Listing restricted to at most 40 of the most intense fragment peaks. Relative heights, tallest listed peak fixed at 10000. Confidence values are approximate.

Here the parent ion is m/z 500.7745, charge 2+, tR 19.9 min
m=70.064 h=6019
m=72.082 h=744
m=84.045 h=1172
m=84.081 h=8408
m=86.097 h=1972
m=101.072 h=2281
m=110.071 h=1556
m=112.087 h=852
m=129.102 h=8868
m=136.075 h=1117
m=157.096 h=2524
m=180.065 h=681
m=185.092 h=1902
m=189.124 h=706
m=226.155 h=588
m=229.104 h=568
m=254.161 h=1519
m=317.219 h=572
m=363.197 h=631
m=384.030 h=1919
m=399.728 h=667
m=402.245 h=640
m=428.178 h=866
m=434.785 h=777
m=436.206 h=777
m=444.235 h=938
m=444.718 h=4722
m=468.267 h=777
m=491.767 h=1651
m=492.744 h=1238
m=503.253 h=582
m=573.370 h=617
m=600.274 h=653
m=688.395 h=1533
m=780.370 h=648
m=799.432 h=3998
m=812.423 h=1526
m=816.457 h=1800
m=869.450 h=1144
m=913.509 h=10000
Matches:
* SPQDKQKGL: 99%
Elemental formula: C42H73N13O15; Theoretical neutral mass: 999.5349 Da; Error: -0.5 ppm; Bond coverage: 7 of 8; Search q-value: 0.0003; Protein: Partitioning defective 3 homolog B (PARD3B, Q8TEW8); Location: 635-643; Organism: Homo sapiens; Measured neutral mass: 999.534 Da; Order not fixed by the main ion series: K5-Q6
Annotation:
y2: 189.124
y3: 317.219
y5: 573.370
y6: 688.395
y7: 816.457
y8: 913.509
b2: 185.092
b4: 428.178
b7: 812.423
b8: 869.450
y7-NH3: 799.432
y7-H2O^2+: 399.728
a2: 157.096
parent-H2O^2+: 491.767
Imm-P: 70.064
Imm-Q-NH3: 84.045
Imm-K-NH3: 84.081
Imm-L/I: 86.097
Imm-Q: 101.072

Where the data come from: Material from Homo sapiens was analysed. Sample conditions: extract: MHC class I immunoprecipitated peptides. Note that the peptides were measured with no protease digestion. The spectra were recorded on orbitrap.